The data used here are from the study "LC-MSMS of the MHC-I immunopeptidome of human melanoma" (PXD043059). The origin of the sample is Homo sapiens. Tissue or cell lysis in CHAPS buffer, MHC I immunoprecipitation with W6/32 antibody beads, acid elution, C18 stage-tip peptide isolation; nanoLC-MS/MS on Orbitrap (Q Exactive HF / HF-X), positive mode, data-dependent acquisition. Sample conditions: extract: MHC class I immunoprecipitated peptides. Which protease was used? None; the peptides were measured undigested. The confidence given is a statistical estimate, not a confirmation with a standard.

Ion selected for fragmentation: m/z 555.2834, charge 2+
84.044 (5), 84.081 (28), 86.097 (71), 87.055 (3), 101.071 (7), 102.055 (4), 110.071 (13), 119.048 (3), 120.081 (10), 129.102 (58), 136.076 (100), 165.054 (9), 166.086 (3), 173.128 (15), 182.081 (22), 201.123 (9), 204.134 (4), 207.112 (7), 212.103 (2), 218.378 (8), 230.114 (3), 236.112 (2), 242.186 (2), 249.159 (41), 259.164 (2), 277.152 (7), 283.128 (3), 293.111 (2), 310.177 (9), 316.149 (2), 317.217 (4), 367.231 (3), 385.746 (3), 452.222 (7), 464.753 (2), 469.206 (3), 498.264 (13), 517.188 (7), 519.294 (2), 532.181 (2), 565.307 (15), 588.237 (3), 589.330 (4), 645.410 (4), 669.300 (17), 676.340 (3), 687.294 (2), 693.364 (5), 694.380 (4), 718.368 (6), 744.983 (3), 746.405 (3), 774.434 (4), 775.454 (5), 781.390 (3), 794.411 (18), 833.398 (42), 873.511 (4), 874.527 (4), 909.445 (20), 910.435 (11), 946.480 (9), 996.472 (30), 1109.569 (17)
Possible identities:
1. LSDTQLNRY (prob. 99%)
Modifications: none | Monoisotopic mass: 1108.5513 Da | Cleavages seen: 7 of 8 | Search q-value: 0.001 | Measured neutral mass: 1108.552 Da
Fragment matches:
84.044  immonium Q-NH3
86.097  immonium L/I
87.055  immonium N
101.071  immonium Q
136.076  immonium Y
173.128  a2
182.081  y1
201.123  b2
212.103  internal-TQ-H2O
230.114  internal-TQ
316.149  b3
452.222  y3
464.753  b8++
565.307  y4
676.340  y5-NH3
693.364  y5
794.411  y6
909.445  y7
996.472  y8